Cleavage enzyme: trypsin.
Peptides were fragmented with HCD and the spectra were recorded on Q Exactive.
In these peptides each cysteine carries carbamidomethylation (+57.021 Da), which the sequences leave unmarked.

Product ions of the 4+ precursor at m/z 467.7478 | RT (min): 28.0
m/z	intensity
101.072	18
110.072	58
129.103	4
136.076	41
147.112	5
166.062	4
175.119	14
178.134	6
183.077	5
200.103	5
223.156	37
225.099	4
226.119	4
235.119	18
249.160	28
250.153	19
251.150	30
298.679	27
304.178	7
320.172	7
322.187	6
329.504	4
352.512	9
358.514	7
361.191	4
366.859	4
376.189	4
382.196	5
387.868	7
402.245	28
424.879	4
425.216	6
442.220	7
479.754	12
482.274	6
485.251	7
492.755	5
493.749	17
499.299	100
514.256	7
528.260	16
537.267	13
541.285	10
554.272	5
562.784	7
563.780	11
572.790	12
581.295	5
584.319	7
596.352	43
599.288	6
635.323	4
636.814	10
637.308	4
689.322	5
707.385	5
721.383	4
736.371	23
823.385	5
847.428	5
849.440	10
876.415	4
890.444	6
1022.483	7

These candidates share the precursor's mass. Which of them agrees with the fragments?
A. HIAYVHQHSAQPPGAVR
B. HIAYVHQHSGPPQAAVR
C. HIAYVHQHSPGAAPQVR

Choice A (HIAYVHQHSAQPPGAVR). b and y ions matched: 22 for A, 15 for B and 17 for C.

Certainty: firm
Ions assigned: [(499.30, "y5"), (110.07, "immonium H"), (596.35, "y6"), (136.08, "immonium Y"), (223.16, "a2"), (251.15, "b2"), (402.25, "y4"), (298.68, "y6^2"), (250.15, "y5^2"), (101.07, "immonium Q"), (493.75, "b8^2"), (528.26, "b9-18^2"), (175.12, "y1"), (537.27, "b9^2"), (572.79, "b10^2"), (563.78, "b10-18^2"), (849.44, "b7"), (636.81, "b11^2"), (485.25, "b4"), (584.32, "b5"), (358.51, "b9^3"), (304.18, "b3-18"), (322.19, "b3"), (482.27, "y5-17"), (425.22, "b11^3 iso1"), (847.43, "b16^2"), (200.10, "internal AQ"), (707.39, "y7-17"), (382.20, "b10^3"), (424.88, "b11^3"), (226.12, "internal QP"), (361.19, "b6^2"), (225.10, "internal HS"), (329.50, "b8^3"), (721.38, "b6")]